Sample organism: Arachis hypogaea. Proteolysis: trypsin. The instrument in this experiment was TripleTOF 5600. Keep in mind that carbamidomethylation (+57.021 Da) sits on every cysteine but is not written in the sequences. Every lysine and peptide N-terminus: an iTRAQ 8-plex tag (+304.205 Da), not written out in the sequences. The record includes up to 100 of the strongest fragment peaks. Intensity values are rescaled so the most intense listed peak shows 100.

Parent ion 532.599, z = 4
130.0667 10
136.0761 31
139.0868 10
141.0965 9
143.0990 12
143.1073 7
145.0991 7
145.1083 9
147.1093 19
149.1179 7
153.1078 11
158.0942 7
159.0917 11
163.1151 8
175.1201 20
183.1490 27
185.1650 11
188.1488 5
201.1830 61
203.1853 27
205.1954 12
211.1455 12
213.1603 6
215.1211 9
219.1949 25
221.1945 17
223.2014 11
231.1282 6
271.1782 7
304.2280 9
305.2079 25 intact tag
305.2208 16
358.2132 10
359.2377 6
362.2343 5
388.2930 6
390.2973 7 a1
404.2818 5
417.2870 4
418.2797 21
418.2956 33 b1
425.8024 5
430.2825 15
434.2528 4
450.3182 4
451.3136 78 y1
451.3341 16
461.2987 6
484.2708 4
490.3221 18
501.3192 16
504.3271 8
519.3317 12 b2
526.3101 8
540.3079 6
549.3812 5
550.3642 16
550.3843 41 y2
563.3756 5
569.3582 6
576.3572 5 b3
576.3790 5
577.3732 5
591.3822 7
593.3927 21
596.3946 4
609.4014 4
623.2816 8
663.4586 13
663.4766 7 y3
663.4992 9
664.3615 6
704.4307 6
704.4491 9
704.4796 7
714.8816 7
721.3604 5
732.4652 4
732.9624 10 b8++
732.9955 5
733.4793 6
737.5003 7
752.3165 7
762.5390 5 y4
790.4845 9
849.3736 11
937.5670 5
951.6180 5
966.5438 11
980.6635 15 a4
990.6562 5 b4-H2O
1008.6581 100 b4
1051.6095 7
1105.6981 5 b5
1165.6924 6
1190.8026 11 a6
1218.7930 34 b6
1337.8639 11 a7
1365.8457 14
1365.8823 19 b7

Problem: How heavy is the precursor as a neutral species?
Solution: 2126.367 Da, where the mass equals 4 times (m/z − 1.00728).

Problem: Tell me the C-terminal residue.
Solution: The residue is lysine (K).

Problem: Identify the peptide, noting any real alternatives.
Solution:
1) LTGKPLFVLVK	confident, 99%

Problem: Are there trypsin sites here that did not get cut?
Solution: Missed sites: 0.

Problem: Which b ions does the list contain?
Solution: b1, b2, b3, b4, b5, b6, b7 and b8.

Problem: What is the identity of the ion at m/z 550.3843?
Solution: Identity of m/z 550.3843: y2 - the last 2 residues (VK), charge 1+.